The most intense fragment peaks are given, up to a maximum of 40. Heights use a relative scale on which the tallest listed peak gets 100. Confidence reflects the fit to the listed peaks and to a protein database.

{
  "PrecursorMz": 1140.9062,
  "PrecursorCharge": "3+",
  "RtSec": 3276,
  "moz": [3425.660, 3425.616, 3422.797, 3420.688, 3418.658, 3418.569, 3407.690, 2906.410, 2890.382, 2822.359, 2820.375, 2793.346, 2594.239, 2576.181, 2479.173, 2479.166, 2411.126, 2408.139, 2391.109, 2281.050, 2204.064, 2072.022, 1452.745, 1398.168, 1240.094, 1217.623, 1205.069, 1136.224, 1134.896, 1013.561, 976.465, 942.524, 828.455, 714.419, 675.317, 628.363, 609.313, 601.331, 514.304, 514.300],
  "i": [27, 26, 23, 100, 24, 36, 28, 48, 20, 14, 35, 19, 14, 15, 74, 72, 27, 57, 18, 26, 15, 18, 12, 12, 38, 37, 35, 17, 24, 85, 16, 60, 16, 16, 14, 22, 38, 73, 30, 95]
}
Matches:
- ISNSILNTVAPNSSAFIDASSNPEYNLSPNVGK | 0.90
PTMs: none
Chemical formula: C148H234N40O53
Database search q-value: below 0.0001
Precursor neutral mass: 3419.697 Da
Residues the ladder does not order: I1-I5, N7-V9, P11-A15, F16-N22, P23-Y25, P29-K33
Peak labels: 514.300 y5 | 601.331 y6 | 609.313 y11²⁺ | 628.363 b6 | 714.419 y7 | 828.455 y8 | 942.524 b9 | 976.465 y18²⁺ | 1013.561 b10 | 1134.896 parent-H2O³⁺ | 1217.623 y11 | 1240.094 y24²⁺ | 1452.745 b15-NH3 | 2072.022 b21-H2O | 2204.064 b22 | 2391.109 y23-NH3 | 2408.139 y23 | 2479.173 y24 | 2576.181 b25-NH3 | 2793.346 y27 | 2820.375 b27 | 2890.382 b28-NH3 | 2906.410 y28 | 3420.688 parent

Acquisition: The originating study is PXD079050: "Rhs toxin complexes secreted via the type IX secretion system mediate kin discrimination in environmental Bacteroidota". Source organism: Chryseobacterium nematophagum. Experimental condition: material: culture supernatant (secreted proteins); genotype: wild type; time: overnight culture; extract: TCA precipitation. Peptides were generated by digestion with trypsin. Data acquired on timsTOF HT.